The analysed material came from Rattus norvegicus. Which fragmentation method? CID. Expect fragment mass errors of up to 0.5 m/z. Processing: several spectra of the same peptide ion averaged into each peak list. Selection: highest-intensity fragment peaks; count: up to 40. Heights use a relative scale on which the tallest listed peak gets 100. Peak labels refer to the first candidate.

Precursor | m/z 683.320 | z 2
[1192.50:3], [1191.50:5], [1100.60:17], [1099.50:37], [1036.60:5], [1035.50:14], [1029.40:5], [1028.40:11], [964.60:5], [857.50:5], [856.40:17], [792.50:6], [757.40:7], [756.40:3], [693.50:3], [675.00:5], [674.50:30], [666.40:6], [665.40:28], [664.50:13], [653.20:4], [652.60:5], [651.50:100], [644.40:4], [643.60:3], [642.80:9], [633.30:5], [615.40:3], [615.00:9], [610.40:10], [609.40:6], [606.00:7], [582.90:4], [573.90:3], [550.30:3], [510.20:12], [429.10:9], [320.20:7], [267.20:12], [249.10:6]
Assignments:
* 1099.50 = y11
* 674.50 = parent-H2O++
* 856.40 = y8
* 1100.60 = y11 M+1
* 510.20 = b5
* 267.20 = b2
* 1028.40 = y10
* 610.40 = y6
* 615.00 = y12++
* 429.10 = y8++
* 320.20 = b3-H2O
* 757.40 = y7
* 249.10 = b2-H2O
* 609.40 = b6
* 1029.40 = y10 M+1
* 857.50 = y8 M+1
* 1191.50 = b12
* 550.30 = y11++
* 756.40 = b7
* 1192.50 = b12 M+1
Best candidate: HEAGDVM[Oxidation]GGHAIR [0.99]
Modified residues: oxidation on M7; Molecular formula: C55H88N20O19S; Calculated monoisotopic mass: 1364.6255 Da; Protein: Cathepsin B (Ctsb, P00787); Position in protein: 269-281; Species: Rattus norvegicus